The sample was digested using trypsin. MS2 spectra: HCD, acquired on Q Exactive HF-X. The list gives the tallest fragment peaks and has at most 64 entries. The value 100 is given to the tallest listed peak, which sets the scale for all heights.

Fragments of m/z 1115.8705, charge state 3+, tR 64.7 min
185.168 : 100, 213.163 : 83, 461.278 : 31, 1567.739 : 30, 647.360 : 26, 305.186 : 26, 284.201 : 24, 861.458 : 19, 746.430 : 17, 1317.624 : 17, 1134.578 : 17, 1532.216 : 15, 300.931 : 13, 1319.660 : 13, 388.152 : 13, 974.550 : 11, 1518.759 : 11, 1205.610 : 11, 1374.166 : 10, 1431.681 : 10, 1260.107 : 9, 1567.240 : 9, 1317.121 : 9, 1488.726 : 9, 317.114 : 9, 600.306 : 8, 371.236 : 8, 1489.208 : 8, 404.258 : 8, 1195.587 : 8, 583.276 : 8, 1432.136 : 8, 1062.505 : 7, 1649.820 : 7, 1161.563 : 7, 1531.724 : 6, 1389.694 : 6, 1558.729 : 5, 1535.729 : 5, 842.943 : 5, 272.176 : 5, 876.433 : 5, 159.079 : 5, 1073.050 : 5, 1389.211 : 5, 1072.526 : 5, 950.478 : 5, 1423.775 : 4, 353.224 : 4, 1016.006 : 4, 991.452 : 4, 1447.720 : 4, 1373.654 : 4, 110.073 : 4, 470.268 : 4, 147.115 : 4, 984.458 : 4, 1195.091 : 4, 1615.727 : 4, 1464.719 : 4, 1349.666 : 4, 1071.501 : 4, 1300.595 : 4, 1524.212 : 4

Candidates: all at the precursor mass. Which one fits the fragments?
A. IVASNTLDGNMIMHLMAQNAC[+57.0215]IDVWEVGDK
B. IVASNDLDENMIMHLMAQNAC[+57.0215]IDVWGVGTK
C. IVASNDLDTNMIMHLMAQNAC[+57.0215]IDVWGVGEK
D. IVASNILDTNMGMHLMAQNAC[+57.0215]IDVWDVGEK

B, sequence IVASNDLDENMIMHLMAQNAC[+57.0215]IDVWGVGTK. The b and y ion matches total 5 for A, 23 for B, 9 for C and 6 for D.

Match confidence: fairly confident
Ion assignments: y1 = 147.115; y3 = 305.186; y4 = 404.258; y5 = 461.278; y6 = 647.360; y7 = 746.430; y8 = 861.458; y9 = 974.550; y10 = 1134.578; y11 = 1205.610; y12 = 1319.660; y13 = 1447.720; y14 = 1518.759; y17^2 = 950.478; y18^2 = 1016.006; y21^2 = 1195.091; y23^2 = 1317.121; y24^2 = 1373.654; y27^2 = 1531.724; y28^2 = 1567.240; b2 = 213.163; b3 = 284.201; b4 = 371.236; b6 = 600.306; b10 = 1071.501; b23^2 = 1300.595; y28-NH3^2 = 1558.729; b4-H2O = 353.224; b6-NH3 = 583.276; b19-NH3^2 = 1062.505; a2 = 185.168; internal-AS = 159.079; internal-SND = 317.114; internal-ASND = 388.152; imm H = 110.073; y21^2 M+1 = 1195.587; y23^2 M+1 = 1317.624; y24^2 M+1 = 1374.166; y27^2 M+1 = 1532.216; y28^2 M+1 = 1567.739